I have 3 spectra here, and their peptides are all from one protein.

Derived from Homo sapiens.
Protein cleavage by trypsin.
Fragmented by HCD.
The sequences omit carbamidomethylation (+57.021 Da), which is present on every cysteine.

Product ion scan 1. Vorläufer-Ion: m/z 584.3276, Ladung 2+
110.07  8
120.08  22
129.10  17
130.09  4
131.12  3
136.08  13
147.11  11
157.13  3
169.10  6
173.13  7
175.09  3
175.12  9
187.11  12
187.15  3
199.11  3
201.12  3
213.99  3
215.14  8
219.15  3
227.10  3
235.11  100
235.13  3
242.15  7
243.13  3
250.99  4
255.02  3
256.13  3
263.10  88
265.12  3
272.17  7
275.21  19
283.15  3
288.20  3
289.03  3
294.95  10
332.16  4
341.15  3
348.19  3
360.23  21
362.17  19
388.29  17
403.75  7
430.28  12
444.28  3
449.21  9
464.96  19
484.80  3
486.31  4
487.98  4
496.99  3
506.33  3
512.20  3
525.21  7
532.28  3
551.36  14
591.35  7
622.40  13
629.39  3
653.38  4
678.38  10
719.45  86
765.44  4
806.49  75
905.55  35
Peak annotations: 147.11 (y1 +K), 275.21 (y2 +K), 388.29 (y3 +L), 551.36 (y4 +Y), 622.40 (y5 +A), 719.45 (y6 +P), 360.23 (y6^2), 806.49 (y7 +S), 403.75 (y7^2), 905.55 (y8 +V), 263.10 (b2 +DF), 362.17 (b3 +V), 449.21 (b4 +S), 129.10 (y1-H2O), 130.09 (y1-NH3), 444.28 (y8-H2O^2), 235.11 (a2), 169.10 (internal PA), 187.11 (internal VS), 256.13 (internal SPA), 332.16 (internal PAY), 348.19 (internal AYL), 120.08 (immonium F), 136.08 (immonium Y)
Possible identities:
1) DFVSPAYLKK (prob. 99%)

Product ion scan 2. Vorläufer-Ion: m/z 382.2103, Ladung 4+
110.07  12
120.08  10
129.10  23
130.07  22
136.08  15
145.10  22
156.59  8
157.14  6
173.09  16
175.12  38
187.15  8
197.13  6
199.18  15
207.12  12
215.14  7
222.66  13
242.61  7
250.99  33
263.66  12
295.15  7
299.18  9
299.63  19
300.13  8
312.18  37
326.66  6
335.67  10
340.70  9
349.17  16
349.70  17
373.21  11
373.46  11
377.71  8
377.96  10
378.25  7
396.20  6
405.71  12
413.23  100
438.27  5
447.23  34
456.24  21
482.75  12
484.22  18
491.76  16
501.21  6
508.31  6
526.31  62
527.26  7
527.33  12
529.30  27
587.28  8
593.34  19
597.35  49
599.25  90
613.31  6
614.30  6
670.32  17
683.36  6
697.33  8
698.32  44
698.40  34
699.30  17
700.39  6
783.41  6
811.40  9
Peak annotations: 175.12 (y1 +R), 312.18 (y2 +H), 156.59 (y2^2), 413.23 (y3 +T), 207.12 (y3^2), 526.31 (y4 +L), 263.66 (y4^2), 597.35 (y5 +A), 299.18 (y5^2), 698.40 (y6 +T), 349.70 (y6^2), 295.15 (y2-NH3), 396.20 (y3-NH3), 508.31 (y4-H2O), 340.70 (y6-H2O^2), 484.22 (b4-NH3), 242.61 (b4-NH3^2), 599.25 (b5-NH3), 299.63 (b5-H2O^2), 300.13 (b5-NH3^2), 697.33 (b6-H2O), 698.32 (b6-NH3), 349.17 (b6-H2O^2), 811.40 (b7-NH3), 405.71 (b7-H2O^2), 456.24 (b8-H2O^2), 491.76 (b9-H2O^2), 377.71 (precursor-H2O^4), 145.10 (internal TA-CO), 173.09 (internal TA), 187.15 (internal IT-CO), 197.13 (internal IT-H2O), 215.14 (internal IT), 110.07 (immonium H), 377.96 (precursor-H2O^4 isotope)
Possible identities:
1) QTDRDVITALTHR (prob. 99%)

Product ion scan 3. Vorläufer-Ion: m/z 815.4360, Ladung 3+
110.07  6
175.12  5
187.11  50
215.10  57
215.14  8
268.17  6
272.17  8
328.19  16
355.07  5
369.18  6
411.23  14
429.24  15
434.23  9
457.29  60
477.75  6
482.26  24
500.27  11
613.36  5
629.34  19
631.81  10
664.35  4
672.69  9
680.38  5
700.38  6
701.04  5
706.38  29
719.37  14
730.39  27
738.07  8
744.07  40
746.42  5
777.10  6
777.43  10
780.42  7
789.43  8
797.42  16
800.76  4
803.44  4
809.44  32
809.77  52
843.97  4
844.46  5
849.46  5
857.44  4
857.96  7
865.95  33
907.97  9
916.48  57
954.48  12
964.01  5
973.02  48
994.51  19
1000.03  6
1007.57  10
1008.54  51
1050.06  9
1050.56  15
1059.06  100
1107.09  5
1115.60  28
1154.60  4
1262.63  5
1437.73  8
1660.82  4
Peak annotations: 175.12 (y1 +R), 272.17 (y2 +P), 457.29 (y4 +GK), 629.34 (y6 +GD), 730.39 (y7 +T), 434.23 (y8^2 +H), 954.48 (y9 +S), 477.75 (y9^2), 1154.60 (y11 +SL), 1437.73 (y13 +PW), 719.37 (y13^2), 797.42 (y14^2 +R), 865.95 (y15^2 +H), 916.48 (y16^2 +T), 973.02 (y17^2 +L), 1008.54 (y18^2 +A), 1059.06 (y19^2 +T), 706.38 (y19^3), 1115.60 (y20^2 +I), 744.07 (y20^3), 215.10 (b2 +DV), 328.19 (b3 +I), 429.24 (b4 +T), 500.27 (b5 +A), 613.36 (b6 +L), 1007.57 (b9 +THR), 789.43 (b14^2), 857.96 (b15^2 +H), 994.51 (b18^2 +TGD), 857.44 (y15-NH3^2), 907.97 (y16-NH3^2), 964.01 (y17-H2O^2), 1000.03 (y18-NH3^2), 1050.06 (y19-H2O^2), 1107.09 (y20-NH3^2), 411.23 (b4-H2O), 482.26 (b5-H2O), 780.42 (b14-H2O^2), 849.46 (b15-NH3^2), 187.11 (a2), 809.44 (precursor-H2O^3), 809.77 (precursor-NH3^3), 110.07 (immonium H), 1050.56 (y19-H2O^2 isotope)
Possible identities:
1) DVITALTHRPWSLSHTGDGKPR (prob. 99%)

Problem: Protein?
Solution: Glycerophosphodiester phosphodiesterase 1 (GDE1, Q9NZC3).

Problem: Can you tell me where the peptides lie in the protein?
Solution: QTDRDVITALTHR (215-227), DVITALTHRPWSLSHTGDGKPR (219-240), DFVSPAYLKK (279-288).

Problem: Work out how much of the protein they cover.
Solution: Covered residues: 36/331 (11%).